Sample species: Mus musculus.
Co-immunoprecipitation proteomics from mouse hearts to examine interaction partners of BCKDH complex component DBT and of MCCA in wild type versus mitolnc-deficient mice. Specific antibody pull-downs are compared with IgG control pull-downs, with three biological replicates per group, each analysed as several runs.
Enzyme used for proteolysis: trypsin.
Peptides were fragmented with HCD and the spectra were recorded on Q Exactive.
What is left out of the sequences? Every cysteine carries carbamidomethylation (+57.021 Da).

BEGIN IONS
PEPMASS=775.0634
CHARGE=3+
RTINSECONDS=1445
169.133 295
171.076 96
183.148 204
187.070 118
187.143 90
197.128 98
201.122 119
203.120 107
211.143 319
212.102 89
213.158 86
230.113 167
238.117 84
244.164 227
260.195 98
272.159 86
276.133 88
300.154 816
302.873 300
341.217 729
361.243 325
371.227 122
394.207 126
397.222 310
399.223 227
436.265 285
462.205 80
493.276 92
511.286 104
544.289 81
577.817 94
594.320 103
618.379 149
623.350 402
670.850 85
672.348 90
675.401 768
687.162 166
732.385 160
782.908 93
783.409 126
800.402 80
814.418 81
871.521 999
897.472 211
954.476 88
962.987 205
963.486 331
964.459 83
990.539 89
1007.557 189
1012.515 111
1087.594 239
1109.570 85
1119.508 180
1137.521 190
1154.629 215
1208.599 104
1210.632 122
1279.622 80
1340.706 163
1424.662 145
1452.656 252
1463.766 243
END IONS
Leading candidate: ADIVMTQTPASVSEPVGGTVTIK with a sodium ion in place of a proton (+21.982 Da); the site is not settled
Est. probability: 0.90
Measured neutral mass: 2322.168 Da
Fragment ions: y9 871.521, b3 300.154, y7 675.401, y19^2+ iso1 963.486, y3 361.243, PV-CO internal 169.133, y9^2+ 436.265, b14 1452.656, y15 1463.766, b4 399.223, y19^2+ 962.987, TQ internal 230.113, y15^2+ 732.385, y6 618.379, a14 1424.662, y16^2+ iso1 783.409, a4 371.227, TV internal 201.122, b2 187.070, y20^2+ 1012.515, PVGGTV internal 511.286, y2 260.195, PV internal 197.128, y16^2+ 782.908, TQ-H2O internal 212.102, y19-NH3^2+ 954.476, IV internal 213.158, a3 272.159, y11 1109.570